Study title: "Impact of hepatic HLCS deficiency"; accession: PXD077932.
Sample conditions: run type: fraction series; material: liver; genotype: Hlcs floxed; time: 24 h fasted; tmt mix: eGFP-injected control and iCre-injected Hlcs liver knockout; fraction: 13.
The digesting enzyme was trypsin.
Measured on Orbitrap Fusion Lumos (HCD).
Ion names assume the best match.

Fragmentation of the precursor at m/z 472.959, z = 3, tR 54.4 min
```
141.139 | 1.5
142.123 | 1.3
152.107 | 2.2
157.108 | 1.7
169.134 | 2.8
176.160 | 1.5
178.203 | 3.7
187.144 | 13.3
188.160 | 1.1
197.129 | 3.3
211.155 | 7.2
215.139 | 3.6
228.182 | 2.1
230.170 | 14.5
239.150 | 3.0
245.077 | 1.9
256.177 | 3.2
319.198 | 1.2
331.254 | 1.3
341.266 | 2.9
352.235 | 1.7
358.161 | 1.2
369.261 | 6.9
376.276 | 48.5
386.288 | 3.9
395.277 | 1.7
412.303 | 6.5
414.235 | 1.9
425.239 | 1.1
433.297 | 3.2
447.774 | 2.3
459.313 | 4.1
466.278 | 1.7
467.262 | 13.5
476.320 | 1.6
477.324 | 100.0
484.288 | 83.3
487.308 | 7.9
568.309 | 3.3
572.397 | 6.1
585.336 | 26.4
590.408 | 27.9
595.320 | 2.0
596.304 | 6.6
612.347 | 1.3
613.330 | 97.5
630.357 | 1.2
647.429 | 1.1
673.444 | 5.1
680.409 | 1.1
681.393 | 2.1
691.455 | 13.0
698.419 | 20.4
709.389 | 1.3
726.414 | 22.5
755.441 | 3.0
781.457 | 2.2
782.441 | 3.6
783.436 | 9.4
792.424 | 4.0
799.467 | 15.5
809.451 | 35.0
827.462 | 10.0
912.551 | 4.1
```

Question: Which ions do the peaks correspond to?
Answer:
- 477.324: y2
- 613.330: b5
- 484.288: b4
- 376.276: y1
- 809.451: b7-H2O
- 590.408: y3
- 585.336: a5
- 726.414: b6
- 698.419: a6
- 799.467: a7
- 230.170: intact tag
- 467.262: b4-NH3
- 187.144: LT-CO internal
- 691.455: y4
- 827.462: b7
- 369.261: b3
- 596.304: b5-NH3
- 572.397: y3-H2O
- 673.444: y4-H2O
- 459.313: y2-H2O
- 215.139: LT internal
- 197.129: LT-H2O internal
- 256.177: b2
- 239.150: b2-NH3
- 341.266: a3
- 228.182: a2
- 595.320: b5-H2O
- 245.077: DE internal
- 414.235: b7²⁺
- 352.235: b3-NH3
- 466.278: b4-H2O
- 709.389: b6-NH3
- 358.161: LDE internal

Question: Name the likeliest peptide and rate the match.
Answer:
1. RVLDELTLTK(tmt) (very strong, 99%)

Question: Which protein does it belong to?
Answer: Keratin, type I cytoskeletal 10 (KRT10, P13645, Homo sapiens), residues 257 to 266.

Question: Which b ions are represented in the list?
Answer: b2, b3, b4, b5, b6 and b7.

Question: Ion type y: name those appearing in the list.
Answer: y1, y2, y3 and y4.